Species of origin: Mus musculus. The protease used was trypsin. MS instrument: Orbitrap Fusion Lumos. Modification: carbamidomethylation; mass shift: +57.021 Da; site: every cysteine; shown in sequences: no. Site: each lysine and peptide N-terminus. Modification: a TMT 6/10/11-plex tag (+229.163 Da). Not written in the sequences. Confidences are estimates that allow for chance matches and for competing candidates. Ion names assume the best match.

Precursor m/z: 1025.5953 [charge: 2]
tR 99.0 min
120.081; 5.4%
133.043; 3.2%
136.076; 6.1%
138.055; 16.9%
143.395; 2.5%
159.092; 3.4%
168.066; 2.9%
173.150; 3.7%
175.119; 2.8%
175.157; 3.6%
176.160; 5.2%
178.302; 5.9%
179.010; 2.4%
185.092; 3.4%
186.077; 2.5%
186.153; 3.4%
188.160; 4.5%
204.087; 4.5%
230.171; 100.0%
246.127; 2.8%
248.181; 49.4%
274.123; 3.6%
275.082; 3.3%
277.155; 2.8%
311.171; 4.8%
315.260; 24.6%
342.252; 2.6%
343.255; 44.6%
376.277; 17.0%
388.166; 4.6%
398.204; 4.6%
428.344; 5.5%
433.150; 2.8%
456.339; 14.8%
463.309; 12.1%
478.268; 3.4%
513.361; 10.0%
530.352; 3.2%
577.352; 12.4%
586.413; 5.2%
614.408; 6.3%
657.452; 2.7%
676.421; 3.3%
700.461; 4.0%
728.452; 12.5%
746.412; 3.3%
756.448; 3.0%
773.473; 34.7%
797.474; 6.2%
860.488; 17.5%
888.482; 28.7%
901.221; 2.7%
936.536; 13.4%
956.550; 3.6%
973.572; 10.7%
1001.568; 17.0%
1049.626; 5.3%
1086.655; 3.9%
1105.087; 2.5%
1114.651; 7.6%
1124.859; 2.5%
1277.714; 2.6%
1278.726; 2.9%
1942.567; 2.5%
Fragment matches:
- y1, 376.28
- y2, 463.31
- y3, 577.35
- y4, 676.42
- y5, 773.47
- y6, 936.54
- y7, 1049.63
- b1, 343.26
- b2, 456.34
- b3, 513.36
- b4, 614.41
- b5, 728.45
- b6, 888.48
- b7, 1001.57
- b8, 1114.65
- b9, 1277.71
- y5-NH3, 756.45
- a1, 315.26
- a2, 428.34
- a4, 586.41
- a5, 700.46
- a6, 860.49
- a7, 973.57
- a8, 1086.66
- internal CI-CO, 246.13
- internal CI, 274.12
- internal NC, 275.08
- internal IY, 277.16
- internal PVN, 311.17
- internal NCI, 388.17
- internal PVNS, 398.20
- internal GTNC, 433.15
- immonium C(cam), 133.04
- immonium Y, 136.08
- intact tag, 230.17
- b9 iso1, 1278.73
Candidates, best first:
1. LIGTNCIIYPVNSK, probability 99%
PTMs: only the fixed ones
Mass error: +3.0 ppm
Matched intensity: 74%
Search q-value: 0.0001
Protein: (E3-independent) E2 ubiquitin-conjugating enzyme UBE2O (Ube2o, Q6ZPJ3)
Residues: 172-185
Protein's organism: Mus musculus
Neutral mass: 2049.176 Da
Order not shown by the fragments: none